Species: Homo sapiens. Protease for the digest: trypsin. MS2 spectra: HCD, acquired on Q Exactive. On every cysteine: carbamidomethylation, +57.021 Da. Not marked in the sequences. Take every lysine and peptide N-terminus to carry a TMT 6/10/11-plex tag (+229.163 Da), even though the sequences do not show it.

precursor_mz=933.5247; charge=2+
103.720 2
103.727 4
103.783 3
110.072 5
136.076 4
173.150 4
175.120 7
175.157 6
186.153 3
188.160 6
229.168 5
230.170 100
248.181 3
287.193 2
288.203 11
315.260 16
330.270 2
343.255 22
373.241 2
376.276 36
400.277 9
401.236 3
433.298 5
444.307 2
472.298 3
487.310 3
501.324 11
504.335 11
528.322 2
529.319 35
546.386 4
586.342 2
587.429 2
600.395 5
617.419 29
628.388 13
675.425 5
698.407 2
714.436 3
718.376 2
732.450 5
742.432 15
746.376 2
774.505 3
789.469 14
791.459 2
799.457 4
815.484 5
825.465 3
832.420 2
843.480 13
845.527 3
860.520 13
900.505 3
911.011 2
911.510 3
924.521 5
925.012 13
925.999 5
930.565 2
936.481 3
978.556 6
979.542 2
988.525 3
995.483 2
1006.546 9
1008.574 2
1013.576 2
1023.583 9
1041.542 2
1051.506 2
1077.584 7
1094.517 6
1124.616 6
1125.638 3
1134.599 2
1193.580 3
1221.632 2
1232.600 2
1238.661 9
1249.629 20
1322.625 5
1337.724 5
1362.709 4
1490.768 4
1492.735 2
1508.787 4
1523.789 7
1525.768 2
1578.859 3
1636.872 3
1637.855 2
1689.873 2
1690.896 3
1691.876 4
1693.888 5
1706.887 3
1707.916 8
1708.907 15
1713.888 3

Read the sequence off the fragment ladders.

Precursor record: m/z 933.5247 | charge 2+ | neutral mass 1865.035 Da.

The y series is read from the C-terminus and starts from water plus a proton (19.018):
y1 376.276: +357.258 = K(+229.16)
y2 504.335: +128.059 = Q
y3 617.419: +113.084 = L/I
y4 732.450: +115.031 = D
y5 789.469: +57.019 = G
y? 1124.616: +335.147 = a gap, left open
y? 1238.661: +114.045 = N
y? 1337.724: +99.063 = V
y? 1523.789: +186.065 = a gap (could be W, or A + D, or E + G, in either order)
Intact peptide (MH+) less the final y ion: 342.25 = L/I with the terminal +229.16

b ions in order from the N-terminus, measured from a proton (1.007):
b1 343.255: +342.248 = L/I with the terminal +229.16
b2 400.277: +57.022 = G
b3 529.319: +129.042 = E
b4 628.388: +99.069 = V
b5 742.432: +114.044 = N
b6 843.480: +101.048 = T
b7 1006.546: +163.066 = Y
b8 1077.584: +71.038 = A
b9 1134.599: +57.015 = G
b10 1249.629: +115.030 = D
b11 1362.709: +113.080 = L/I
b12 1490.768: +128.059 = Q
What remains between the final b ion and the whole peptide (MH+, less water)? 357.26 = K(+229.16)

The peptide matched here is LGEVNTYAGDLQK; its mass is calculated as 1865.030 Da. The mass differences alone cannot distinguish L from I.

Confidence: 99%
What each peak is: y1 +K (376.276), y2 +Q (504.335), y3 +L (617.419), y4 +D (732.450), y5 +G (789.469), y8 +TYA (1124.616), y9 +N (1238.661), y10 +V (1337.724), y12 +GE (1523.789), b1 +L (343.255), b2 +G (400.277), b3 +E (529.319), b4 +V (628.388), b5 +N (742.432), b6 +T (843.480), b7 +Y (1006.546), b8 +A (1077.584), b9 +G (1134.599), b10 +D (1249.629), b11 +L (1362.709), b12 +Q (1490.768), y2-NH3 (487.310), y3-NH3 (600.395), y4-H2O (714.436), y9-NH3 (1221.632), b6-H2O (825.465), b7-H2O (988.525), b10-NH3 (1232.600), a1 (315.260), a3 (501.324), a6 (815.484), prec-H2O++ (924.521), prec-NH3++ (925.012), Y immonium (136.076), intact tag (230.170)